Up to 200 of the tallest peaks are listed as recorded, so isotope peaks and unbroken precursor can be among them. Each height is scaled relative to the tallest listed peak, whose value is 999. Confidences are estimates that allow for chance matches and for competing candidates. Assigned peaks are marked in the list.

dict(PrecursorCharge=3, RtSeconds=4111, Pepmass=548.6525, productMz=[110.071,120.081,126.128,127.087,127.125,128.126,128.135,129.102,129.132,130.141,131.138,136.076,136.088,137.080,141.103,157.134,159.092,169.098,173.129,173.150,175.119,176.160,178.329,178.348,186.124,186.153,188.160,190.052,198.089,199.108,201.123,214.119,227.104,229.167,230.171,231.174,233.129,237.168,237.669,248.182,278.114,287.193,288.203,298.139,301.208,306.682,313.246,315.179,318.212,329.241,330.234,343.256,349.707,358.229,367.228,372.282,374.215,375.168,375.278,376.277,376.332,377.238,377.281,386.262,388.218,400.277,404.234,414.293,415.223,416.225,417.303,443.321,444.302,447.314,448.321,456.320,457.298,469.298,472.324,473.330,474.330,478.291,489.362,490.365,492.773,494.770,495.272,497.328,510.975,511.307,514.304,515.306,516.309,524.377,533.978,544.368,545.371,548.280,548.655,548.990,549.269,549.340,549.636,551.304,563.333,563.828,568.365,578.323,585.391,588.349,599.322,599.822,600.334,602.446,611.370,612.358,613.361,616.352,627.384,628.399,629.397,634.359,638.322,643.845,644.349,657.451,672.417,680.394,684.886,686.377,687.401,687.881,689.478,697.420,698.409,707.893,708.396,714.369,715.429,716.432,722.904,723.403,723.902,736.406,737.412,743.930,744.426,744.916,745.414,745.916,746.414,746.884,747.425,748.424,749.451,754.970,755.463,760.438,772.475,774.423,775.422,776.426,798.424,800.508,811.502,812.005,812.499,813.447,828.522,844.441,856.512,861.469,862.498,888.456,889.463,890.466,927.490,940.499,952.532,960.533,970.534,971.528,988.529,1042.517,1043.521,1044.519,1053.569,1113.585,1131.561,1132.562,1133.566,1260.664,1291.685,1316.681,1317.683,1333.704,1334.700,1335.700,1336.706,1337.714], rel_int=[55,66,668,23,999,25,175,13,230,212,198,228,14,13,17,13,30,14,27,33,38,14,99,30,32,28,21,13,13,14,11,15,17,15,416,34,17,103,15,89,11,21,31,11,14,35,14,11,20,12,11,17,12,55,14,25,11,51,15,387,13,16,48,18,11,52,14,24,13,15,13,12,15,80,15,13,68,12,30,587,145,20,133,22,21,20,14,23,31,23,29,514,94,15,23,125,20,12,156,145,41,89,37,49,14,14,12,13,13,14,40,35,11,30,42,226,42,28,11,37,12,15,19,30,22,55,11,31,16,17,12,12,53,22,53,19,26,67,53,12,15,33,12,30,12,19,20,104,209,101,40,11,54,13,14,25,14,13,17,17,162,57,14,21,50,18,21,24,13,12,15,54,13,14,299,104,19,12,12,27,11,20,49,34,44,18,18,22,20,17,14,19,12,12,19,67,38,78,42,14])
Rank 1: no reliable match

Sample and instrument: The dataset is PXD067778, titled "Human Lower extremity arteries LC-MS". The origin of the sample is Homo sapiens. The sample: material: lower extremity artery. Proteolysis was carried out with trypsin. The fragmentation method was HCD, and the measurements were made on TripleTOF 5600.